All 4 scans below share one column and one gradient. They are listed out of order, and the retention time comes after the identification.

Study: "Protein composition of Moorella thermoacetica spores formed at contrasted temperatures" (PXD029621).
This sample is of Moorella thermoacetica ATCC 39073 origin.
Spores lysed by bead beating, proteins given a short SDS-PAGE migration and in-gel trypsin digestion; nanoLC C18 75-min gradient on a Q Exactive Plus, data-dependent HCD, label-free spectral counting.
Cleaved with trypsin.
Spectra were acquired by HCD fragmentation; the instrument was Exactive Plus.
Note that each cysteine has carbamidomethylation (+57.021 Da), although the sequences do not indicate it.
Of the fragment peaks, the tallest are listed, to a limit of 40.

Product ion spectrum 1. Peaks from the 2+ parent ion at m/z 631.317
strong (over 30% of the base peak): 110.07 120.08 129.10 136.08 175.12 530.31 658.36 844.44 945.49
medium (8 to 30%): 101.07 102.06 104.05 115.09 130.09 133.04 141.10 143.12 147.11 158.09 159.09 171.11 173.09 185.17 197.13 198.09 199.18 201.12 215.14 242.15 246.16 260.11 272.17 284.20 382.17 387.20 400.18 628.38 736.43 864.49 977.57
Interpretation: GSATTWQGLNAR, probability 0.99
Peak annotations: 175.12 y1, 844.44 y7, 530.31 y5, 658.36 y6, 945.49 y8, 198.09 b3-18, 101.07 Imm-Q, 400.18 b5-18, 159.09 Imm-W, 246.16 y2, 158.09 y1-17
RT (min): 38.2

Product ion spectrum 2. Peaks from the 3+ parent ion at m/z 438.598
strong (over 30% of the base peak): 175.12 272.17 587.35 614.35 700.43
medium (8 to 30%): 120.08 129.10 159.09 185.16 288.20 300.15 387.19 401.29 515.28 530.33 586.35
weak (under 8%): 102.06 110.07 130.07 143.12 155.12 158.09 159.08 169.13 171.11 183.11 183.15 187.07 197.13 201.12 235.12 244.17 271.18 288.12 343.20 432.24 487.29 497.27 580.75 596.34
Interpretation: KVDTAVLGEILR, probability 0.99
Peak annotations: 587.35 y5, 175.12 y1, 614.35 b6, 700.43 y6, 515.28 b5, 401.29 y3, 530.33 y4, 288.20 y2, 586.35 a6, 387.19 int VDTA, 300.15 int LGE, 596.34 b6-18, 271.18 y2-17, 487.29 a5, 102.06 Imm-E, 497.27 b5-18, 187.07 int GE, 158.09 y1-17, 343.20 b3, 171.11 int AV, 159.08 int GE-28, 288.12 int DTA, 143.12 int AV-28
RT (min): 56.8

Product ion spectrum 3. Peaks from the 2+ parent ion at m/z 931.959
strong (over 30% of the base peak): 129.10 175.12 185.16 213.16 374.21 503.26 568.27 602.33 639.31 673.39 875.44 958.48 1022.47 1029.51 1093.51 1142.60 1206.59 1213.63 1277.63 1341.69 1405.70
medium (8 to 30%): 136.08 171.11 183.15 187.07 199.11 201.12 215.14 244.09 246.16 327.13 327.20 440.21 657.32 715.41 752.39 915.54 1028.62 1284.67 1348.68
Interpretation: LGEGTGAALAM(ox)CIVEGAAR, probability 0.99
Peak annotations: 1093.51 y10, 1206.59 y11, 1142.60 y11-64, 1213.63 y12-64, 1277.63 y12, 374.21 y4, 1022.47 y9, 175.12 y1, 185.16 int IV-28, 875.44 y8, 503.26 y5, 958.48 y9-64, 602.33 y6, 213.16 int IV, 1405.70 y14, 1341.69 y14-64, 568.27 b7-18, 327.20 int AALA, 1348.68 y13, 171.11 b2, 246.16 y2, 244.09 int GEG, 1284.67 y13-64, 715.41 y7, 752.39 b9-18, 657.32 b8, 187.07 int GE, 440.21 b5-18
RT (min): 63.9

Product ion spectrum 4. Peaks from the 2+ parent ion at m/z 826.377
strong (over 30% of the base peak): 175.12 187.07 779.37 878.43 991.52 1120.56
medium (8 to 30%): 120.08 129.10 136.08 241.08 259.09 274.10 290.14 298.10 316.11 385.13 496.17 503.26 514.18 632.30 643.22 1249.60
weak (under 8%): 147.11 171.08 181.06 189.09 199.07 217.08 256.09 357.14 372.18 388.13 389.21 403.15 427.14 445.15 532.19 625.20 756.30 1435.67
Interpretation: ESGEEELVFENVDR, probability 0.99
Peak annotations: 779.37 y6, 878.43 y7, 991.52 y8, 175.12 y1, 187.07 int GE, 1120.56 y9, 1249.60 y10, 632.30 y5, 503.26 y4, 259.09 int EE, 385.13 b4-18, 514.18 b5-18, 643.22 b6-18, 316.11 int GEE, 298.10 int GEE-18, 120.08 Imm-F, 274.10 b3, 290.14 y2, 241.08 int EE-18, 403.15 b4, 1435.67 y12, 199.07 b2-18, 372.18 int EEL, 756.30 b7-18, 532.19 b5, 389.21 y3, 256.09 b3-18, 217.08 b2, 189.09 a2, 445.15 int GEEE, 388.13 int EEE
RT (min): 53.5